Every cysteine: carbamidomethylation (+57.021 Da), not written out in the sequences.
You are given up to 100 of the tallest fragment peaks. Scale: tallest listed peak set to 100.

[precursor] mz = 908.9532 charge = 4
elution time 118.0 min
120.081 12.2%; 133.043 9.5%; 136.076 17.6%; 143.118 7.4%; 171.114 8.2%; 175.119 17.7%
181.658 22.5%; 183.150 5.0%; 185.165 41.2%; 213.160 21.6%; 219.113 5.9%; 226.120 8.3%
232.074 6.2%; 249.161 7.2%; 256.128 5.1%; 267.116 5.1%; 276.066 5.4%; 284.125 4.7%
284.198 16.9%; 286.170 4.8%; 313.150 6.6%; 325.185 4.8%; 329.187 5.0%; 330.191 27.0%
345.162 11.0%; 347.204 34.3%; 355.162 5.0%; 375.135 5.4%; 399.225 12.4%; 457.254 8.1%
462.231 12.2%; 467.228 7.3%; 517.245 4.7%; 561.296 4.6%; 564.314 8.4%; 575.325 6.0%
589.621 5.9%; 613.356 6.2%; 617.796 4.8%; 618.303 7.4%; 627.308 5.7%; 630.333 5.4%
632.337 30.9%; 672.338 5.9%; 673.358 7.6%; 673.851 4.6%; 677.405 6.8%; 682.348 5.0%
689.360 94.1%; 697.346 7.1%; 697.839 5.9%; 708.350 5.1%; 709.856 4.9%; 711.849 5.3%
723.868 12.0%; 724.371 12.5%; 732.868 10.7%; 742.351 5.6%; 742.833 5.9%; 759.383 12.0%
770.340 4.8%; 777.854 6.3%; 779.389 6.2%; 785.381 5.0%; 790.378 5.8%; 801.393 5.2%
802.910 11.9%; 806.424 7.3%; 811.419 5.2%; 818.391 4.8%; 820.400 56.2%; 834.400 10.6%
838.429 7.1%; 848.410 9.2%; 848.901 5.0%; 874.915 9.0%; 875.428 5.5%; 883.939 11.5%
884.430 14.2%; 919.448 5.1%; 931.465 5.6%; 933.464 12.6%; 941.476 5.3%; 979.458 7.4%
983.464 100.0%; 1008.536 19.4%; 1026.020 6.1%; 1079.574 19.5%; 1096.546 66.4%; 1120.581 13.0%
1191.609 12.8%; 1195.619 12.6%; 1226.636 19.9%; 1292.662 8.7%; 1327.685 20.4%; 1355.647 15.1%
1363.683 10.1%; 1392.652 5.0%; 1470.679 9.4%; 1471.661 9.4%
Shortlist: {"VIAETGAGQHGVATATACALLGLDCVIYMGGIDTAR": "very strong"}
Elemental formula: C154H254N44O51S3
Calculated mass: 3631.7797 Da
Explained intensity: 56%
Source protein: Tryptophan synthase beta chain (trpB, P9WFX9)
Location: 131-166
Measured neutral mass: 3631.784 Da
Interpreted peaks: 133.043 imm. C(cam), 136.076 imm. Y, 175.119 y1, 185.165 a2, 213.160 b2, 232.074 internal AC, 276.066 internal DC, 284.198 b3, 345.162 internal CAL, 347.204 y3, 375.135 internal DCV, 399.225 internal LGLD, 462.231 y4, 632.337 y6, 672.338 y7-NH3, 682.348 b15 2+, 689.360 y7, 723.868 b16-H2O 2+, 724.371 b16-NH3 2+, 759.383 b17-H2O 2+, 820.400 y8, 848.410 b18 2+, 931.465 b20-H2O 2+, 983.464 y9, 1096.546 y10, 1120.581 b12, 1191.609 b13, 1195.619 y11, 1292.662 b14, 1355.647 y12, 1470.679 y13
Likely interfering peptide: GLITEVGTDADTGAVTFATTELFLER, charge 3, m/z 909.80; its peaks: 171.114 b2, 564.314 y4, 613.356 b6, 1008.536 y8, 1079.574 y9, 1327.685 y11

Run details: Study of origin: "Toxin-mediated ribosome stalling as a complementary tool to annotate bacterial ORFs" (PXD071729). The biological source of the sample is Mycobacterium tuberculosis H37Rv. Digestion of the proteins employed trypsin. What were the spectra measured on? Orbitrap Eclipse.